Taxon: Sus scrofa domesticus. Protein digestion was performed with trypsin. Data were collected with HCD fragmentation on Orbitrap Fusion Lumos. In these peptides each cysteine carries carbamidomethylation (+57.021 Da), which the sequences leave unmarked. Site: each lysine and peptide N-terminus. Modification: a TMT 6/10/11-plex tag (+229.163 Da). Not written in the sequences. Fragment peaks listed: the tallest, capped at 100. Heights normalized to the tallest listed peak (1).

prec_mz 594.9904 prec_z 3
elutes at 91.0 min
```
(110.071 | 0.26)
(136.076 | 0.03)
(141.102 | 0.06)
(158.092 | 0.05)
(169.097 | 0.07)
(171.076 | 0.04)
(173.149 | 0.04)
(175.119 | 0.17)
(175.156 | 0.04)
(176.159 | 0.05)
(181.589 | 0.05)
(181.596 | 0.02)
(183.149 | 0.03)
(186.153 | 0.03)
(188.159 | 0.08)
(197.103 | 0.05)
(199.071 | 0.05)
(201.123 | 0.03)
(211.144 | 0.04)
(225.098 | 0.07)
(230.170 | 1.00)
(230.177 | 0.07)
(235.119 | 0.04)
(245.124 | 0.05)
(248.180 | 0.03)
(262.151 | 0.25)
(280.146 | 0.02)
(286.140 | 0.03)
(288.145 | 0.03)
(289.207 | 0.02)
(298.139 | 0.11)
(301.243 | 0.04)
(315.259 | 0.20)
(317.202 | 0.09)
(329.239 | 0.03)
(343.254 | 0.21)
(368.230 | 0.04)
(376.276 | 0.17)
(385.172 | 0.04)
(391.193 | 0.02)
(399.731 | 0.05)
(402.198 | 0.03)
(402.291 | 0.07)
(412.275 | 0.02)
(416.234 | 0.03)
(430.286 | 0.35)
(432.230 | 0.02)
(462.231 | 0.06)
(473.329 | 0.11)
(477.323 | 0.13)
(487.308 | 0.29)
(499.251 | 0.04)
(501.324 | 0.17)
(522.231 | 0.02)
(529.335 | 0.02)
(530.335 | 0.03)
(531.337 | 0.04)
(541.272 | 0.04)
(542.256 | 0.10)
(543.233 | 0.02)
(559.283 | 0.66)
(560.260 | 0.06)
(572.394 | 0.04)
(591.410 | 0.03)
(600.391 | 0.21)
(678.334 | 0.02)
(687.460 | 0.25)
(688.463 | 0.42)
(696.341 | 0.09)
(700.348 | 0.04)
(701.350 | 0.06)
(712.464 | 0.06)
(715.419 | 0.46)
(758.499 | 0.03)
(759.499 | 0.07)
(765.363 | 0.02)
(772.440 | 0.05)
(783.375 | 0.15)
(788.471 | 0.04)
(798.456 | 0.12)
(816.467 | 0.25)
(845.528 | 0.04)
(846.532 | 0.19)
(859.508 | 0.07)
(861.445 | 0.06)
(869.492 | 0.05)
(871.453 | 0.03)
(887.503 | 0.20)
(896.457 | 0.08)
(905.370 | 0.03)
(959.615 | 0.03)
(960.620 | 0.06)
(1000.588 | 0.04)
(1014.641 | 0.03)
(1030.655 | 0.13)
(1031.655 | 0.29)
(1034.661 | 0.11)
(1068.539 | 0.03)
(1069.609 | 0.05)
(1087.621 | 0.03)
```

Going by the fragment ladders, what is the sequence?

Neutral mass 1781.949 Da (precursor m/z 594.9904, 3+).

y series, C-terminal residue first, counted from water plus a proton (19.018):
y1 175.119: +156.101 = R
y2 262.151: +87.032 = S
y3 391.193: +129.042 = E
y4 462.231: +71.038 = A
y5 559.283: +97.052 = P
y6 696.341: +137.058 = H
y7 783.375: +87.034 = S
y8 896.457: +113.082 = L/I
y10 1068.539: +172.082 = a gap (could be A + T, in either order)
Between the last y ion and the whole peptide (MH+): 714.42 = an unresolved gap

b series read N-terminus first; origin at a proton (1.007):
b1 317.202: +316.195 = S with the terminal +229.16
b2 430.286: +113.084 = L/I
b3 487.308: +57.022 = G
b4 600.391: +113.083 = L/I
b5 715.419: +115.028 = D
b6 816.467: +101.048 = T
b7 887.503: +71.036 = A
b8 1000.588: +113.085 = L/I
b9 1087.621: +87.033 = S

The peptide matched here is SIGLDTALSHPAESR; its mass is calculated as 1781.947 Da. The steps do not tell L from I, so the letters chosen there are not shown by the ladders.

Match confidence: confident
Fragment annotation: 110.071 imm(H), 141.102 internal-PA-CO, 158.092 y1-NH3, 169.097 internal-PA, 175.119 y1, 197.103 internal-SH-CO, 201.123 internal-LS, 225.098 internal-SH, 230.170 tag ion, 235.119 internal-HP, 245.124 y2-NH3, 262.151 y2, 280.146 y5 2+, 286.140 internal-GLD, 289.207 a1, 298.139 internal-PAE, 317.202 b1, 385.172 internal-PAES, 391.193 y3, 402.291 a2, 412.275 b2-H2O, 430.286 b2, 462.231 y4, 487.308 b3, 541.272 y5-H2O, 542.256 y5-NH3, 559.283 y5, 572.394 a4, 600.391 b4, 678.334 y6-H2O, 696.341 y6, 715.419 b5, 765.363 y7-H2O, 783.375 y7, 788.471 a6, 798.456 b6-H2O, 816.467 b6, 859.508 a7, 869.492 b7-H2O, 887.503 b7, 896.457 y8, 1000.588 b8, 1068.539 y10, 1069.609 b9-H2O, 1087.621 b9